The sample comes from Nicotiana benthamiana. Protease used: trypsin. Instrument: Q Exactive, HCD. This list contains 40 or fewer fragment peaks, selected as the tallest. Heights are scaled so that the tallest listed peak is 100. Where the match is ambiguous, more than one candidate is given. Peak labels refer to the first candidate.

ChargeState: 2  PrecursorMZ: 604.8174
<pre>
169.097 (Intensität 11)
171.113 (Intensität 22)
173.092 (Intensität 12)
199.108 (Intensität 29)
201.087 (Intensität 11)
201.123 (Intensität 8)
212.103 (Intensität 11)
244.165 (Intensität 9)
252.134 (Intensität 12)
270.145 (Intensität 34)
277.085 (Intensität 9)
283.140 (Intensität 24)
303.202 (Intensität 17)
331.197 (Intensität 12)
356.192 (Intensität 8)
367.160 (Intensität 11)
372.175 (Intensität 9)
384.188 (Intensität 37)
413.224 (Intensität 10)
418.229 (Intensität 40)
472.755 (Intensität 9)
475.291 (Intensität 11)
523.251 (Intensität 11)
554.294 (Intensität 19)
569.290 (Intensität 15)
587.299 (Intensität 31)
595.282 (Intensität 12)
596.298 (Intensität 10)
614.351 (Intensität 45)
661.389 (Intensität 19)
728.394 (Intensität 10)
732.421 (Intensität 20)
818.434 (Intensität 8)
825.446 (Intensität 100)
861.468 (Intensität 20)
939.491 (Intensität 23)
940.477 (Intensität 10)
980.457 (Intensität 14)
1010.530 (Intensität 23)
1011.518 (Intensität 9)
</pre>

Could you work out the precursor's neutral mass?
M = (m/z − 1.00728) × 2 = 1207.620 Da.

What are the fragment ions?
303.202 (y(3) +GVK) | 418.229 (y(4) +N(+0.98)) | 614.351 (y(6) +PV) | 728.394 (y(7) +N) | 825.446 (y(8) +P) | 413.224 (y(8)^2) | 939.491 (y(9) +N) | 1010.530 (y(10) +A) | 554.294 (y(11)^2 +P) | 199.108 (b(2) +TP) | 270.145 (b(3) +A) | 384.188 (b(4) +N) | 595.282 (b(6) +PN) | 252.134 (b(3)-H2O) | 367.160 (b(4)-NH3) | 171.113 (a(2)) | 356.192 (a(4)) | 596.298 (parent-NH3^2) | 169.097 (internal PA) | 212.103 (internal NP) | 283.140 (internal PAN) | 523.251 (internal PNPVN(+0.98))

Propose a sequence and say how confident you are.
TPANPNPVN(+0.98)GVK
Match probability: 0.98

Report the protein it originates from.
Probable carboxylesterase 18 (LOC104228992, A0A1U7WIU2, Nicotiana sylvestris), residues 59 to 70; it is shared, with other genes numbering 1.

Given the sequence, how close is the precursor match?
The theoretical value, m/z 604.8171, yields a relative error of +0.5 ppm.

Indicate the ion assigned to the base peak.
What appears at m/z 825.446 is y(8), namely the last 8 residues (PNPVNGVK), charge 1+.